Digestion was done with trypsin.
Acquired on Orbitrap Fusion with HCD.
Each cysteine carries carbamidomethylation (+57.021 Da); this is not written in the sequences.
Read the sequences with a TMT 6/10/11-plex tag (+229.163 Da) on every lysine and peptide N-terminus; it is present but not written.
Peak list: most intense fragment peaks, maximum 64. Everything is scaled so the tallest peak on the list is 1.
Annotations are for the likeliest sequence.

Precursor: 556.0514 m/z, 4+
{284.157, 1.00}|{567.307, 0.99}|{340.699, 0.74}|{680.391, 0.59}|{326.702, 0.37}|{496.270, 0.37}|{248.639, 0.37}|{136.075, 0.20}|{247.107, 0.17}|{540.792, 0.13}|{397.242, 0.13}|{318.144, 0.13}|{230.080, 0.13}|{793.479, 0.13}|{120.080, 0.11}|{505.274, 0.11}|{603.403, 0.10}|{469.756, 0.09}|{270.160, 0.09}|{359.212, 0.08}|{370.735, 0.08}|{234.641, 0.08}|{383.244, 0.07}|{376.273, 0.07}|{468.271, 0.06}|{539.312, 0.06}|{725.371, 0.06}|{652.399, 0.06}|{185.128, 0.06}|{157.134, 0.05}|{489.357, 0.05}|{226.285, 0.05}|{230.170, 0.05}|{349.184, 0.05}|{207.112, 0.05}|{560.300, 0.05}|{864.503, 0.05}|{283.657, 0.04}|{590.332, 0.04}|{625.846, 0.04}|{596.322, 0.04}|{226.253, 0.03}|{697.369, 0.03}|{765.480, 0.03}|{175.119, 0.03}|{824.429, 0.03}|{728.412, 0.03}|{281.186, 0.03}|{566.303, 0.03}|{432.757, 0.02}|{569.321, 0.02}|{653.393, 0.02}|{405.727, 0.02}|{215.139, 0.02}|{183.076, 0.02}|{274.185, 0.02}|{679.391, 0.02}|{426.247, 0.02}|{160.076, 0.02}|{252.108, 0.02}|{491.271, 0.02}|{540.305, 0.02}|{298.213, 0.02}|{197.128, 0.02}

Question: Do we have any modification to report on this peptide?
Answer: No, there is none to report.

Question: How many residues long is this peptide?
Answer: Number of residues: 18.

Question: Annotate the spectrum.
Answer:
496.270 b7-H2O^2
540.792 b8^2
120.080 immonium F
505.274 b7^2
469.756 b6^2
234.641 y4^2
468.271 y4
725.371 y6
230.170 tag ion
349.184 b4^2
560.300 b3
590.332 b9^2
625.846 b10^2
596.322 y5
697.369 b4
175.119 y1
824.429 y7
405.727 b5^2
274.185 y2

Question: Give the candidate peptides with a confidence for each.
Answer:
  MAQHLQAAVAFVEQGHVR, confident

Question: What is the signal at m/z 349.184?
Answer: The annotation at m/z 349.184 is b4^2, which stands for the first 4 residues (MAQH), charge 2+.

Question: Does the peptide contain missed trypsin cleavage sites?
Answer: Zero.